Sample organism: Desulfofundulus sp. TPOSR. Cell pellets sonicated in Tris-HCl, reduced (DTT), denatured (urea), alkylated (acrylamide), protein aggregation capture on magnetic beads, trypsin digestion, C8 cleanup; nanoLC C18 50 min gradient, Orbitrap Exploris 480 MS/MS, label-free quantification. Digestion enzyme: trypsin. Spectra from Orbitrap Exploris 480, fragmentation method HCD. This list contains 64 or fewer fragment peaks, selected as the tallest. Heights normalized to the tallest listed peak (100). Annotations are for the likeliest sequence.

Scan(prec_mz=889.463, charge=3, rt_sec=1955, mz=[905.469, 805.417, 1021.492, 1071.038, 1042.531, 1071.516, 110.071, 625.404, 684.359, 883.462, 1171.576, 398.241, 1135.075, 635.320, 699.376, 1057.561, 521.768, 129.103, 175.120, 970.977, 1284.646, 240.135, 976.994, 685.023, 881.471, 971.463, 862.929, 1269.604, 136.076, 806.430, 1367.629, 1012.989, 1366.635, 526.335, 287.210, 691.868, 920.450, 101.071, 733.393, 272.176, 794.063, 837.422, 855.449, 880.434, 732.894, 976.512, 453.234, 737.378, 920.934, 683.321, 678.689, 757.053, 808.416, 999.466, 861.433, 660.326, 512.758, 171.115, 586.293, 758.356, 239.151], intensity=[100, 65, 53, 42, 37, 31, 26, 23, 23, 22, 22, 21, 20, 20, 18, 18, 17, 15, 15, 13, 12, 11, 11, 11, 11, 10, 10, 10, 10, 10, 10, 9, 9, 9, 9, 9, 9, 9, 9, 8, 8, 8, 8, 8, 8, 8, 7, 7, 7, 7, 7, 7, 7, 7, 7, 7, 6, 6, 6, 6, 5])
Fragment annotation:
m/z 175.120: y1
m/z 737.378: y6
m/z 808.416: y7
m/z 905.469: y8
m/z 453.234: y8²⁺
m/z 1042.531: y9
m/z 521.768: y9²⁺
m/z 1171.576: y10
m/z 586.293: y10²⁺
m/z 1284.646: y11
m/z 699.376: y12²⁺
m/z 805.417: y14²⁺
m/z 862.929: y15²⁺
m/z 920.450: y16²⁺
m/z 970.977: y17²⁺
m/z 1021.492: y18²⁺
m/z 1071.038: y19²⁺
m/z 1135.075: y20²⁺
m/z 398.241: b4
m/z 526.335: b5
m/z 625.404: b6
m/z 1057.561: b10
m/z 635.320: b12²⁺
m/z 691.868: b13²⁺
m/z 881.471: b16²⁺
m/z 1012.989: y18-NH3²⁺
m/z 129.103: a2
m/z 883.462: prec-H2O³⁺
m/z 171.115: GL internal
m/z 660.326: PANVFM internal
m/z 101.071: imm(Q)
m/z 110.071: imm(H)
Proposed peptide: VGLQKVTTDDPDILEHPANVFMAR [0.99]
Modified residues: none
Molecular formula: C117H188N32O37S
Calculated mass: 2665.3534 Da
Share of listed intensity explained: 70%
Source protein: Acetoin utilization protein AcuA (SAMN02745219_02947, A0A1M6KQP6)
Precursor neutral mass: 2665.367 Da
Stretches of unproven order: V1-Q4, P11-D12, N19-A23